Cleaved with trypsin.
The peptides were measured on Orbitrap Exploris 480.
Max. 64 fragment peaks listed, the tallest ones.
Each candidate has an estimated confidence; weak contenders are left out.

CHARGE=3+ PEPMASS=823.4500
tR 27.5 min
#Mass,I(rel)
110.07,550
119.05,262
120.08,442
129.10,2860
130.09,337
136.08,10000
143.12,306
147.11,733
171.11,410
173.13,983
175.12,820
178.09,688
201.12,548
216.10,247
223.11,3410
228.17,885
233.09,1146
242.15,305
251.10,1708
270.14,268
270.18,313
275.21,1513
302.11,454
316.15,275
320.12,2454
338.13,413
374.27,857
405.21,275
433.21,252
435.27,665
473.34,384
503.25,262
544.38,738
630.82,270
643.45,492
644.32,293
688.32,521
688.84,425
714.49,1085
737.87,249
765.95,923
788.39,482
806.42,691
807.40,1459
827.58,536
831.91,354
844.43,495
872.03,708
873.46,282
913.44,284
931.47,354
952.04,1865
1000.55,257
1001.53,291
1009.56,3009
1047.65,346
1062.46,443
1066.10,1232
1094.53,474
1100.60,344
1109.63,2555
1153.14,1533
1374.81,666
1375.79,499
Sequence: YSSLDC(cam)VLRPTEGYLAVAVVKK (prob. 0.90)
Calculated monoisotopic mass: 2467.3145 Da; Mass error: +5.5 ppm; Intensity explained: 79%; Cleavages seen: 16 of 21; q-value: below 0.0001; Residues the ladder does not order: V7-L8, P10-E12, G13-L15
Peak identities:
129.10 y1-H2O
130.09 y1-NH3
136.08 imm(Y)
143.12 internal-AV-CO
147.11 y1
171.11 internal-AV
173.13 internal-SL-CO
201.12 internal-SL
223.11 a2
228.17 internal-VK
233.09 b2-H2O
242.15 internal-AVA
251.10 b2
270.18 internal-VAV
275.21 y2
316.15 internal-SLD
320.12 b3-H2O
338.13 b3
374.27 y3
405.21 internal-GYLA
433.21 b4-H2O
473.34 y4
544.38 y5
643.45 y6
714.49 y7
765.95 y14++
872.03 y16++
913.44 b16++
952.04 y17++
1000.55 y18-H2O++
1009.56 y18++
1047.65 y10
1066.10 y19++
1094.53 b9
1100.60 y20-H2O++
1109.63 y20++
1153.14 y21++
1374.81 y13